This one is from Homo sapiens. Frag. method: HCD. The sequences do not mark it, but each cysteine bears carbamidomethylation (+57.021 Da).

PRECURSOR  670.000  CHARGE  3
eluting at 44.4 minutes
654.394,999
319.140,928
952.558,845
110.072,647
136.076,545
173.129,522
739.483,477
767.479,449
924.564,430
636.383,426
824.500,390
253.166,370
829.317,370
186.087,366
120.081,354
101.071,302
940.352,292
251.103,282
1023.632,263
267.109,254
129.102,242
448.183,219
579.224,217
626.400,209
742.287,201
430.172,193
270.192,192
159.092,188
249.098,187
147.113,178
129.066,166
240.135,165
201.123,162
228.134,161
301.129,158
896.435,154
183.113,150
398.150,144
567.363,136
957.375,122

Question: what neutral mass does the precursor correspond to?
Computed: 2006.978 Da. Method: (m/z − 1.00728) × 3.

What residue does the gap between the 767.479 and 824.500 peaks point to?
The peaks are 57.021 apart, matching glycine (G) with residue mass 57.021.

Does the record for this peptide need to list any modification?
No.

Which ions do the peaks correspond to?
319.140 -> y2, 448.183 -> y3, 579.224 -> y4, 742.287 -> y5, 829.317 -> y6, 957.375 -> y7, 270.192 -> b2, 567.363 -> b5, 654.394 -> b6, 767.479 -> b7, 824.500 -> b8, 952.558 -> b9, 301.129 -> y2-H2O, 430.172 -> y3-H2O, 940.352 -> y7-NH3, 253.166 -> b2-NH3, 636.383 -> b6-H2O, 626.400 -> a6, 739.483 -> a7, 924.564 -> a9, 173.129 -> internal IS-CO, 183.113 -> internal IS-H2O, 186.087 -> internal GQ, 201.123 -> internal IS, 228.134 -> internal QV, 249.098 -> internal EH-H2O, 251.103 -> internal SY, 267.109 -> internal EH, 398.150 -> internal MEH, 101.071 -> Q immonium, 110.072 -> H immonium, 136.076 -> Y immonium

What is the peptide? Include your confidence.
IRPISSIGQVQSYMEHY
Estimated confidence: very likely, 90%

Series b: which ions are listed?
b2, b5, b6, b7, b8 and b9.

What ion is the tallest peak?
That's b6 at m/z 654.394, in other words the first 6 residues (IRPISS), charge 1+.

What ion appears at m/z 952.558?
For m/z 952.558, the assignment is b9: the first 9 residues (IRPISSIGQ), charge 1+.